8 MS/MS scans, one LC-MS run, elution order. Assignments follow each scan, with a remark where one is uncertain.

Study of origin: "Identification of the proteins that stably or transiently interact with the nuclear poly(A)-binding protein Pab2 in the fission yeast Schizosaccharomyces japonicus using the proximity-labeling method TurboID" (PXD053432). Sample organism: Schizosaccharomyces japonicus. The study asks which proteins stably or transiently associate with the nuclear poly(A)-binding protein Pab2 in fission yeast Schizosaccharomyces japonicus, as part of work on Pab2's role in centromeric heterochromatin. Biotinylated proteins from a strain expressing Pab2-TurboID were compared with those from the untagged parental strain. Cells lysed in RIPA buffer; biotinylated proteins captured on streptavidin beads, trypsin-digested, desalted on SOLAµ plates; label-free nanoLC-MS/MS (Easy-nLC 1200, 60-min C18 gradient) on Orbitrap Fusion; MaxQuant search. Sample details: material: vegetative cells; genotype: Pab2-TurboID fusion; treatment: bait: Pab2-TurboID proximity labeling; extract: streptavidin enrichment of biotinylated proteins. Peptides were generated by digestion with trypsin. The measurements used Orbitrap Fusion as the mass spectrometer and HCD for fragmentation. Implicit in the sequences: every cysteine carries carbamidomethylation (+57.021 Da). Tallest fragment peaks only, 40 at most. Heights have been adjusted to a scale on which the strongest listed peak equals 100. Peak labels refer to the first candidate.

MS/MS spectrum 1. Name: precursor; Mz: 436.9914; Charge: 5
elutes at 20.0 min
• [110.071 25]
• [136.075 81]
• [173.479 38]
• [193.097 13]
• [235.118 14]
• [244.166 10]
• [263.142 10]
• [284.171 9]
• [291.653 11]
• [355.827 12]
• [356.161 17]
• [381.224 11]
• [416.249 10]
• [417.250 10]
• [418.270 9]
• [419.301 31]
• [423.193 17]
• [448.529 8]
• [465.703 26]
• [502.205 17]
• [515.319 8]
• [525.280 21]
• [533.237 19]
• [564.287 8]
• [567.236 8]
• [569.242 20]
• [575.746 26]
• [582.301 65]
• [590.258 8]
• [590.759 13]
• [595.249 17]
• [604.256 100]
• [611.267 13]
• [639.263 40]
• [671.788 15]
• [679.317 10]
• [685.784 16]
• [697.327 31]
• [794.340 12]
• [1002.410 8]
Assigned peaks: y2 +HK at 284.171 | y3 +P at 381.224 | y5 +SG at 525.280 | y5++ at 263.142 | y6 +G at 582.301 | y6++ at 291.653 | y7 +N[+0.9840] at 697.327 | b4 at 502.205 | b5 +H at 639.263 | b8++ +PHG at 465.703 | b10++ +YG at 575.746 | b11++ +G at 604.256 | b12++ +Y at 685.784 | y6-H2O at 564.287 | y7-H2O at 679.317 | y8-NH3 at 794.340 | b10-NH3++ at 567.236 | b11-H2O++ at 595.249 | a5 at 611.267 | internal-HP at 235.118 | imm H at 110.071 | imm Y at 136.075
Candidates, best first:
#1 HSNYHPHGYGGYNN[+0.9840]GSGPHK - 0.90
Chemical formula: C95H125N31O30 | Backbone bonds with an ion: 11 of 19 | Species: Schizosaccharomyces japonicus | Observed mass: 2179.921 Da

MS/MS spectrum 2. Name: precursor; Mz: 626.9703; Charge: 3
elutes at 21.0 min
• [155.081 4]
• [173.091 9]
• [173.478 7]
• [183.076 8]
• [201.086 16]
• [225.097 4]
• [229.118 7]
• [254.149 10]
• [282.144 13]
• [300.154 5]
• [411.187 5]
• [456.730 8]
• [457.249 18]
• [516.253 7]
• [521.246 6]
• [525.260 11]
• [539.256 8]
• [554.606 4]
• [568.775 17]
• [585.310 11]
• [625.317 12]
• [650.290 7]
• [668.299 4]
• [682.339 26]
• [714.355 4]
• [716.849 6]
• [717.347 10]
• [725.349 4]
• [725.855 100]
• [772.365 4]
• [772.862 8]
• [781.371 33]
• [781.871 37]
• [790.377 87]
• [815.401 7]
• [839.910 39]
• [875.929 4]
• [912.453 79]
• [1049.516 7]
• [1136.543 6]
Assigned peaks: y4 at 457.249 | y6 +GA at 585.310 | y7 +E at 714.355 | y8 +T at 815.401 | y9 +P at 912.453 | y9++ at 456.730 | y10 +H at 1049.516 | y10++ at 525.260 | y11 +S at 1136.543 | y11++ at 568.775 | y12++ +L at 625.317 | y13++ +N at 682.339 | y14++ +S at 725.855 | y15++ +E at 790.377 | y16++ +V at 839.910 | b2 +EA at 201.086 | b3 +V at 300.154 | y10-H2O++ at 516.253 | y14-H2O++ at 716.849 | y14-NH3++ at 717.347 | y15-H2O++ at 781.371 | b2-H2O at 183.076 | b3-H2O at 282.144 | b4-H2O at 411.187 | b7-H2O at 725.349 | a2 at 173.091 | internal-SH at 225.097 | internal-VE at 229.118 | y15-H2O++ 13C at 781.871
Candidates, best first:
#1 EAVESNLSHPTEGAPQGR - 0.99
Chemical formula: C77H123N25O30 | Backbone bonds with an ion: 12 of 17 | Species: Schizosaccharomyces japonicus | Observed mass: 1877.889 Da

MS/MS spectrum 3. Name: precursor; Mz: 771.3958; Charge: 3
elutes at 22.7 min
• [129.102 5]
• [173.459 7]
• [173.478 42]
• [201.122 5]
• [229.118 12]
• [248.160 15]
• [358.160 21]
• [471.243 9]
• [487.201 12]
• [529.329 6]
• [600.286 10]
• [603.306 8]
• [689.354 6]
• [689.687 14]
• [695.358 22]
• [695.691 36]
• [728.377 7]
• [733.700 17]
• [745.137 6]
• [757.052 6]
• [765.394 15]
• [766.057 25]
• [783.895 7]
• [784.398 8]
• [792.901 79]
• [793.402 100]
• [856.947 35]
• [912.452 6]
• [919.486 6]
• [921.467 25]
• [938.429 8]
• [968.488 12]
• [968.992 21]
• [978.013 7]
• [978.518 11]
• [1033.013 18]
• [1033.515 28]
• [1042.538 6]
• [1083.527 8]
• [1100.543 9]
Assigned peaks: y2 +TK at 248.160 | y14++ at 792.901 | y15++ +K at 856.947 | y16++ +E at 921.467 | y17++ +L at 978.013 | y18++ +E at 1042.538 | y18+++ at 695.358 | y19+++ +D at 733.700 | b2 +ID at 229.118 | b3 +E at 358.160 | b4 +L at 471.243 | b5 +E at 600.286 | b6 +K at 728.377 | b17++ at 968.488 | b18++ +E at 1033.013 | b19++ +T at 1083.527 | y1-H2O at 129.102 | y14-H2O++ at 783.895 | y18-H2O++ at 1033.515 | a2 at 201.122 | parent-H2O+++ at 765.394 | internal-DELE at 487.201 | y18+++ 13C at 695.691 | y14-H2O++ 13C at 784.398 | y14++ 13C at 793.402 | b17++ 13C at 968.992 | y17++ 13C at 978.518
Candidates, best first:
#1 IDELEKPQTAQTRPN[+0.9840]VNETK - 0.35
#2 IDELEKPQTAQTRPNVN[+0.9840]ETK - 0.30
#3 IDELEKPQTAQ[+0.9840]TRPNVNETK - 0.10
#4 IDELEKPQ[+0.9840]TAQTRPNVNETK - 0.10
The site of the modification is ambiguous.
Species: Schizosaccharomyces japonicus | Observed mass: 2311.166 Da

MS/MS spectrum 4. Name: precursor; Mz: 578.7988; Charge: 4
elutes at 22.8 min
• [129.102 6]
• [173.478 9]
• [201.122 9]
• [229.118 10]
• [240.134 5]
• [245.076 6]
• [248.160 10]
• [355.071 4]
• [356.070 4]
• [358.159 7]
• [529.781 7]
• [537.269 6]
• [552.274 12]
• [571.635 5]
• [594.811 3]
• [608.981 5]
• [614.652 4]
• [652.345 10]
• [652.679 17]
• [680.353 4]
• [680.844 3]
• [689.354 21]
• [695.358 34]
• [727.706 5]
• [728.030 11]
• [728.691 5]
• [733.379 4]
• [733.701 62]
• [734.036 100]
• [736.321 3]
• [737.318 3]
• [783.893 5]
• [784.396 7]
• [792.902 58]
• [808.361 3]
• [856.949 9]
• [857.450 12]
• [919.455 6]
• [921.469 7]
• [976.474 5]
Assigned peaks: y2 +TK at 248.160 | y9++ at 529.781 | y12++ +TAQ[+0.9840] at 680.353 | y14++ +PQ at 792.902 | y15++ +K at 856.949 | y15+++ at 571.635 | y16++ +E at 921.469 | y16+++ at 614.652 | y17+++ +L at 652.345 | y18+++ +E at 695.358 | y19+++ +D at 733.701 | b2 +ID at 229.118 | b3 +E at 358.159 | y1-H2O at 129.102 | y14-H2O++ at 783.893 | a2 at 201.122 | internal-DE at 245.076 | y17+++ 13C at 652.679 | y19+++ 13C at 734.036 | y14-H2O++ 13C at 784.396 | y15++ 13C at 857.450
Candidates, best first:
#1 IDELEKPQTAQ[+0.9840]TRPNVNETK - 0.45
#2 IDELEKPQTAQTRPN[+0.9840]VNETK - 0.15
#3 IDELEKPQTAQTRPNVN[+0.9840]ETK - 0.15
#4 IDELEKPQ[+0.9840]TAQTRPNVNETK - 0.10
The site of the modification is ambiguous.
Species: Schizosaccharomyces japonicus | Observed mass: 2311.166 Da

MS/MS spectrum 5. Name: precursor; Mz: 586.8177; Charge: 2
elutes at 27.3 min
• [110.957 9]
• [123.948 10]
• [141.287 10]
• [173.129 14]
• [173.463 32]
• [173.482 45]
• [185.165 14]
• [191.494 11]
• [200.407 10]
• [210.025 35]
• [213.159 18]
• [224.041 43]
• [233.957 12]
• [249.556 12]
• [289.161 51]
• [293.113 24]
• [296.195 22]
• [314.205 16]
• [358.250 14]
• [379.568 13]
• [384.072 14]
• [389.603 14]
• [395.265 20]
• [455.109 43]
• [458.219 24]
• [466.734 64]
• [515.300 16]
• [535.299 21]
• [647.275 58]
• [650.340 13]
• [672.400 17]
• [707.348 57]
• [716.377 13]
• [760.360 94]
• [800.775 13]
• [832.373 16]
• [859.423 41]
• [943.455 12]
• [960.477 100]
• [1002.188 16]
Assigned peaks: y2 +NR at 289.161 | y5 +NEN[+0.9840] at 647.275 | y6 +I at 760.360 | y7 +V at 859.423 | y8 +T at 960.477 | b2 +VL at 213.159 | b3 +T at 314.205 | y8-NH3 at 943.455 | b3-H2O at 296.195 | b4-H2O at 395.265 | a2 at 185.165
Candidates, best first:
#1 VLTVINEN[+0.9840]NR - 0.90
#2 VLTVIN[+0.9840]ENNR - 0.05
The site of the modification is ambiguous.
Chemical formula: C49H85N15O18 | Backbone bonds with an ion: 5 of 9 | Species: Schizosaccharomyces japonicus | Observed mass: 1171.621 Da

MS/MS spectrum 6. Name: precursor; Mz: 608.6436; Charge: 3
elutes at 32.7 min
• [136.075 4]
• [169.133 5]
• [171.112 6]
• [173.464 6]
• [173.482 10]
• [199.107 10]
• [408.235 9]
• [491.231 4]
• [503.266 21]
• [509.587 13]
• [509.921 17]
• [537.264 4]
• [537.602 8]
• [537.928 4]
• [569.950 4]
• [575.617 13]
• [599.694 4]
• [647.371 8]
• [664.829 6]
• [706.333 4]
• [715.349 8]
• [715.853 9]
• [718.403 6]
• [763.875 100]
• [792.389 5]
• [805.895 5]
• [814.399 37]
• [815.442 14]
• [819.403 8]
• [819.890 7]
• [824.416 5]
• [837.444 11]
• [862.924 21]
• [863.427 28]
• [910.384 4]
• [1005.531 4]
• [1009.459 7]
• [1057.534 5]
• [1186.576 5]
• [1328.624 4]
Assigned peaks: nothing assigned
Candidates, best first: no confident match
Observed mass: 1822.909 Da

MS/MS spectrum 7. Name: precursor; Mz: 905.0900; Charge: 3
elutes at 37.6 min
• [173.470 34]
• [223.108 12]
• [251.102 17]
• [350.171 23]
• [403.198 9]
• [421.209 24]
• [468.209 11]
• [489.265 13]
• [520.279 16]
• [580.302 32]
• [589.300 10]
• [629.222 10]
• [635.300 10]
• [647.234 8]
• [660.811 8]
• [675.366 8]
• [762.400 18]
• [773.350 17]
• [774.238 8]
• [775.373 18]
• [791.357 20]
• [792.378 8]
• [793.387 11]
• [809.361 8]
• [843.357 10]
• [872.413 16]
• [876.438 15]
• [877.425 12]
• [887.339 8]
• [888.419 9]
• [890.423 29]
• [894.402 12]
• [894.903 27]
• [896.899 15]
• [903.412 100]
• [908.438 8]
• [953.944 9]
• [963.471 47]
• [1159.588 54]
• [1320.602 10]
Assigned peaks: nothing assigned
Candidates, best first: unidentified
Observed mass: 2712.248 Da

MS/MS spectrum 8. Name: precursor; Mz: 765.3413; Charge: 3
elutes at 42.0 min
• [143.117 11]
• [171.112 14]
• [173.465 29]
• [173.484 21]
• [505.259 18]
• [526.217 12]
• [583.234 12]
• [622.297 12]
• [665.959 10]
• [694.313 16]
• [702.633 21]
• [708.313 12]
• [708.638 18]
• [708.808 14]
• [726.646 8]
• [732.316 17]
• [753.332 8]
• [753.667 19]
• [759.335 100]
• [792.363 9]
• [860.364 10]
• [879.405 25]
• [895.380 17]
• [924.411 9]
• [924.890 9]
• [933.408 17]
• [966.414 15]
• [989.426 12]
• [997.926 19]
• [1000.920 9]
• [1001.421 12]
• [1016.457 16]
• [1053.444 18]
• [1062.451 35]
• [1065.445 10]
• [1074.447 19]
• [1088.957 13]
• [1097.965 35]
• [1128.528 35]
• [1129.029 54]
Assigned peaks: y5 at 505.259 | y8 +ATD at 792.363 | y9 +S at 879.405 | y10 +H at 1016.457 | y12++ +NL at 622.297 | y17++ at 933.408 | y18++ +E at 997.926 | y19++ +E at 1062.451 | y19+++ at 708.638 | y20++ +A at 1097.965 | y20+++ at 732.316 | b2 +VA at 171.112 | b12++ at 708.313 | b16++ at 895.380 | b18++ +AA at 966.414 | b20++ +SE at 1074.447 | y16-NH3++ at 860.364 | y17-H2O++ at 924.411 | y17-NH3++ at 924.890 | y18-NH3++ at 989.426 | y19-H2O++ at 1053.444 | y20-H2O++ at 1088.957 | b19-H2O++ at 1000.920 | b19-NH3++ at 1001.421 | b20-H2O++ at 1065.445 | a2 at 143.117 | parent-H2O+++ at 759.335 | b12++ 13C at 708.808
Candidates, best first:
#1 VAEEEQVLDNLHSATDAASEK and a calcium ion in place of two protons (+37.947 Da), position not fixed by the fragments - 0.90
Species: Schizosaccharomyces japonicus | Observed mass: 2293.002 Da